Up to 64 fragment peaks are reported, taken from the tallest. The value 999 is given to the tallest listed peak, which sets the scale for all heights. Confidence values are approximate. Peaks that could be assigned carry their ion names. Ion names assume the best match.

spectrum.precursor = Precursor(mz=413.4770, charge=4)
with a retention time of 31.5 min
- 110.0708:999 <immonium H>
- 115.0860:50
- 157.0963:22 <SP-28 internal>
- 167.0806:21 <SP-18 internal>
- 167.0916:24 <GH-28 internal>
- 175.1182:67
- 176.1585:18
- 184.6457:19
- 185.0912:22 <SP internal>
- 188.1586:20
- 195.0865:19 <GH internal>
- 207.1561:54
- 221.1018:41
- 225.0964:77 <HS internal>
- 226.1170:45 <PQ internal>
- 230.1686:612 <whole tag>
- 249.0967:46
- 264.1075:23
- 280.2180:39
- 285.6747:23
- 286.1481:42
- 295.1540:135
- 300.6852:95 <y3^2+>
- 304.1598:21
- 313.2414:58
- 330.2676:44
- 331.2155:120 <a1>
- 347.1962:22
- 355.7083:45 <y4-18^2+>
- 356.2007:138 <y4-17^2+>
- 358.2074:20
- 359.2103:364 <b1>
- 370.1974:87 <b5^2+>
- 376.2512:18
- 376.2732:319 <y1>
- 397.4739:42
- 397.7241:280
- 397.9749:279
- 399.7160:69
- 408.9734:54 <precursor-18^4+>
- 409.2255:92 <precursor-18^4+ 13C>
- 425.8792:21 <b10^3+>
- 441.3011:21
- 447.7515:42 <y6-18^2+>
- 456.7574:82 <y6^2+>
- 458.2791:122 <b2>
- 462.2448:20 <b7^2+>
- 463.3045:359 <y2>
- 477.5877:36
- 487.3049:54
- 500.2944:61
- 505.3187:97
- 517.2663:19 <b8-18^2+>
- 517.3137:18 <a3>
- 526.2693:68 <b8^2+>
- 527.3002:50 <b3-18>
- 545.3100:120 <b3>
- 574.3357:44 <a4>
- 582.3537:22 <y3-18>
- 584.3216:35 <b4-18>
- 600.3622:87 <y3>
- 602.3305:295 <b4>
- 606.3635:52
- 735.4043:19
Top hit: [+229.1629]-EVSGHSPQHSK[+229.1629]
Estimated probability: 99%
Next best: nothing close
Modifications: a TMT 6/10/11-plex tag on the N-terminus and a TMT 6/10/11-plex tag on K11
Molecular formula: C65[13C]8H117N19[15N]2O22
Calculated mass: 1649.8891 Da
Precursor error: -6.2 ppm
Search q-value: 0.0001
Source protein: Sharpin (Sharpin, Q9EQL9)
Location: 302-312
Organism: Rattus norvegicus
Order not shown by the fragments: S6-P7

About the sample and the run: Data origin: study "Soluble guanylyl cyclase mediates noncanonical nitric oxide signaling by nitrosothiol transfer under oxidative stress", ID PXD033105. Organisms in this study: Mus musculus and Rattus norvegicus. The digesting enzyme was trypsin. Spectrometer: Q Exactive HF.